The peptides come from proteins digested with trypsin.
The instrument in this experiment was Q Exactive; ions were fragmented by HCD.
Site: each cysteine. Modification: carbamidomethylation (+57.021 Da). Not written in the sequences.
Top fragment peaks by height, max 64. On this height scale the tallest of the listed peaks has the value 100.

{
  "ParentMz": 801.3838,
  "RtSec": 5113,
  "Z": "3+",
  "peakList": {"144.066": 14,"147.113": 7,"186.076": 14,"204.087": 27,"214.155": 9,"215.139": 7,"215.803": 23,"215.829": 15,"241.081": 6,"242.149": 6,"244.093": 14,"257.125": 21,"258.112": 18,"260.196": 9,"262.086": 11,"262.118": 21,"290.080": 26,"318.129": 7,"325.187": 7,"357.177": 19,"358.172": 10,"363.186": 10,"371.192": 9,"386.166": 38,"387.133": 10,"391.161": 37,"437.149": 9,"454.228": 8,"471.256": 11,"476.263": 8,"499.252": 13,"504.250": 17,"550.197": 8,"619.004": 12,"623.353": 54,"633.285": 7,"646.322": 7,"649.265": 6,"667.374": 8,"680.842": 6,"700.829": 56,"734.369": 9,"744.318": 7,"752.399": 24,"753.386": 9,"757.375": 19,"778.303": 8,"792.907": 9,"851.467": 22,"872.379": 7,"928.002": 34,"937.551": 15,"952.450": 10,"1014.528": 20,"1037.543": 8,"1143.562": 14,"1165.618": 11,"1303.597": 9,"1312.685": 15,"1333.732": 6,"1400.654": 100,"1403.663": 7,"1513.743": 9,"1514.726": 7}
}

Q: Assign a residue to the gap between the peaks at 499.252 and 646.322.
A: Spacing 147.070 -> phenylalanine (F), residue mass 147.068.

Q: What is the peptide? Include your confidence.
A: GAQEIFNELPCEYVEPHELK (confident, 99%)

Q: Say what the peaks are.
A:
m/z 147.113: y1
m/z 244.093: internal NE
m/z 257.125: b3
m/z 260.196: y2
m/z 262.118: internal FN
m/z 357.177: internal NEL
m/z 358.172: a4
m/z 371.192: internal QEI
m/z 386.166: b4
m/z 387.133: internal PCE
m/z 391.161: internal FNE
m/z 454.228: internal NELP
m/z 471.256: a5
m/z 499.252: b5
m/z 504.250: internal EIFN
m/z 550.197: internal PCEY
m/z 623.353: y5
m/z 646.322: b6
m/z 649.265: internal PCEYV
m/z 700.829: y11²⁺
m/z 752.399: y6
m/z 757.375: y12²⁺
m/z 851.467: y7
m/z 872.379: b8-NH3
m/z 952.450: y15²⁺
m/z 1014.528: y8
m/z 1143.562: y9
m/z 1303.597: y10
m/z 1400.654: y11
m/z 1513.743: y12
Probable co-eluting peptide: CEFQDAYVLLSEK, charge 2, m/z 801.38; its peaks: b2 290.080, y3 363.186, b3 437.149, y10 1165.618, y11 1312.685